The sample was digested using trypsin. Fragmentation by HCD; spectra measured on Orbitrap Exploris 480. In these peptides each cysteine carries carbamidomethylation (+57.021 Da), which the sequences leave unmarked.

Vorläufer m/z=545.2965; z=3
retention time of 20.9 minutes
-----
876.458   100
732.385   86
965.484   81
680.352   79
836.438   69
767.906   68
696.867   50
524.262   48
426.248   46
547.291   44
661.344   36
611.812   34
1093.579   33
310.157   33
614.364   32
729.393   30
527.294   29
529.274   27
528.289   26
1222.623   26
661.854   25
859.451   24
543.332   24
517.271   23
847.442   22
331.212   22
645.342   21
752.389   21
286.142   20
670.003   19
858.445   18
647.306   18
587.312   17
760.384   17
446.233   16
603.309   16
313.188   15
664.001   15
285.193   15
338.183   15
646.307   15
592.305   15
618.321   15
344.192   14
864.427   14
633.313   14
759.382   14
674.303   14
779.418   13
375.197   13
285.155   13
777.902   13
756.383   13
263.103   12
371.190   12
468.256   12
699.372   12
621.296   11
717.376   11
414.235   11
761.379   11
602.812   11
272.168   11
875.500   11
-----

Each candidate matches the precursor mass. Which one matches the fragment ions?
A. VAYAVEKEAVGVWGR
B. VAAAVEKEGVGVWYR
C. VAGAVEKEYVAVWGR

Answer: B (VAAAVEKEGVGVWYR). Series b and y, matched ions: 3 for A, 15 for B and 2 for C.

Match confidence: 99%
What each peak is:
- 285.193: a4
- 286.142: int EGV
- 313.188: b4
- 338.183: y2
- 371.190: int AAVE
- 414.235: int KEGV
- 524.262: y3
- 547.291: y9(2+)
- 602.812: y10-H2O(2+)
- 603.309: y10-NH3(2+)
- 611.812: y10(2+)
- 661.344: y11(2+)
- 680.352: y5
- 696.867: y12(2+)
- 732.385: y13(2+)
- 759.382: y14-NH3(2+)
- 767.906: y14(2+)
- 779.418: y6
- 836.438: y7
- 965.484: y8
- 1093.579: y9
- 1222.623: y10